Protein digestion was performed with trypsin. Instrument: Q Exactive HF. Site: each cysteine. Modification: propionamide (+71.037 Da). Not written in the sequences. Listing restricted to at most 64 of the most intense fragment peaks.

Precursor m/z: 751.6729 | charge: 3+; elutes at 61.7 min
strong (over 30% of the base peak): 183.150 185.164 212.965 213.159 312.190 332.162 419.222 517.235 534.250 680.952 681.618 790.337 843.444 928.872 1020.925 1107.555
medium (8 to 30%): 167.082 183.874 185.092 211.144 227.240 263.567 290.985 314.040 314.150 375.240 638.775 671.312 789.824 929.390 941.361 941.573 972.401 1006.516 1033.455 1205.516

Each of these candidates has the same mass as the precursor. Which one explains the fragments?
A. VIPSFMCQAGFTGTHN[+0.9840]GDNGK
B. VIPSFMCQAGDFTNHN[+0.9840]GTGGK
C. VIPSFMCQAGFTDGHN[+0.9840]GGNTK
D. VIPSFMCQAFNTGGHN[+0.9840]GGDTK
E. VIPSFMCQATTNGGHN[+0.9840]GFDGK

Choose B, VIPSFMCQAGDFTNHN[+0.9840]GTGGK. b and y ions matched in the spectrum: 7 for A, 12 for B, 8 for C, 7 for D and 7 for E.

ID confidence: 98%
Peak labels:
mz,ion
185.164,a2
213.159,b2
314.150,int. PSF-H2O
332.162,int. PSF
419.222,y5
517.235,y10 2+
534.250,y6
638.775,y13 2+
671.312,y7
680.952,y19 3+
789.824,y15 2+
928.872,y17 2+
972.401,y18 2+
1020.925,y19 2+
1033.455,y10
1205.516,y12